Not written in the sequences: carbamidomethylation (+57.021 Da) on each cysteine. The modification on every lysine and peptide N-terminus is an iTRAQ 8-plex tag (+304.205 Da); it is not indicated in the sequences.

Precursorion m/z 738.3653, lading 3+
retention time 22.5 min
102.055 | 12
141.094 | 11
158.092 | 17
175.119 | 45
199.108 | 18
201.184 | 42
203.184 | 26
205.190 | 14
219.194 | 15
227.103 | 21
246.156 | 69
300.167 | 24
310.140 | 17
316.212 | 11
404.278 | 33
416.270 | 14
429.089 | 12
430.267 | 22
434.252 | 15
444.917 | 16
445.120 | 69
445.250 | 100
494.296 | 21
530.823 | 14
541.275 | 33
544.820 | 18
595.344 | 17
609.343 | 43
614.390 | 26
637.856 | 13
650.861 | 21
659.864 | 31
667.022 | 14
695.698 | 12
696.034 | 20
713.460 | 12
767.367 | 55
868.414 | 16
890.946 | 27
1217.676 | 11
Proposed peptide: VARVEQTETPEM[Oxidation]M[Oxidation]EAR - 0.99
Modified residues: oxidation on M12 and oxidation on M13 | Matched intensity: 38% | Backbone bonds with an ion: 9 of 15 | Protein match: DNA mismatch repair protein (Msh6, D4A0U9) | Protein positions: 562-577 | Residues whose order the peaks leave open: A2-R3, V4-E5, P10-E14
Ion assignments: 102.055: imm. E, 158.092: y1-17, 175.119: y1, 246.156: y2, 316.212: b3^2, 404.278: b1, 430.267: b5^2, 494.296: b6^2, 544.820: b7^2, 609.343: b8^2, 614.390: b3-17, 650.861: b9-18^2, 659.864: b9^2, 713.460: b4-17, 1217.676: b8

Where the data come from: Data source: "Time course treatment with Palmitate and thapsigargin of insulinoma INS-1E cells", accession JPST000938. The sample comes from Rattus rattus. Protease: trypsin. Peptides were fragmented with HCD and the spectra were recorded on LTQ Orbitrap Velos.